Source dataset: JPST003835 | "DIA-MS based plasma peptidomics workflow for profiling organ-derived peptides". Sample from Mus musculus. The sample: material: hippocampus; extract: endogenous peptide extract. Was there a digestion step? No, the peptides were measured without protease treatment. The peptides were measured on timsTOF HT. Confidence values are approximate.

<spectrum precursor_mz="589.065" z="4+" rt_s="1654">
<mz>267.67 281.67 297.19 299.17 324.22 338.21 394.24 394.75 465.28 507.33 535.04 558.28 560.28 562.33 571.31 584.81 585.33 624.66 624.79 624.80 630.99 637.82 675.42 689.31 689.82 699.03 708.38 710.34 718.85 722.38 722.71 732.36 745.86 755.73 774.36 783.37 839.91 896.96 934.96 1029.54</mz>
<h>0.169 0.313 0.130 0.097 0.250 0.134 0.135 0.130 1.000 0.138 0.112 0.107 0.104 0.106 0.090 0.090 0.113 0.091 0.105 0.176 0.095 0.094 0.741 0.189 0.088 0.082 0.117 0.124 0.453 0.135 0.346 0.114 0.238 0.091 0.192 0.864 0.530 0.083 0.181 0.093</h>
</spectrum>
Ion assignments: 558.28 y9++ | 718.85 y12++ +SSF | 783.37 y13++ +E | 839.91 y14++ +L | 560.28 y14+++ | 297.19 b3 +APK | 394.24 b4 +P | 465.28 b5 +A | 562.33 b6 +P | 281.67 b6++ | 675.42 b7 +I | 338.21 b7++ | 394.75 b8++ +L | 722.38 b19+++ | 299.17 y3-H2O | 710.34 y12-NH3++ | 774.36 y13-H2O++ | 584.81 prec-NH3++++
Proposed peptide: APKPAPILESSFKDRDHFQLG (confidence 90%)
Modified residues: none
Calculated monoisotopic mass: 2352.2226 Da
Organism: Mus musculus
Precursor neutral mass: 2352.231 Da
Residues whose order the peaks leave open: A1-K3, S10-F12, K13-Q19, L20-G21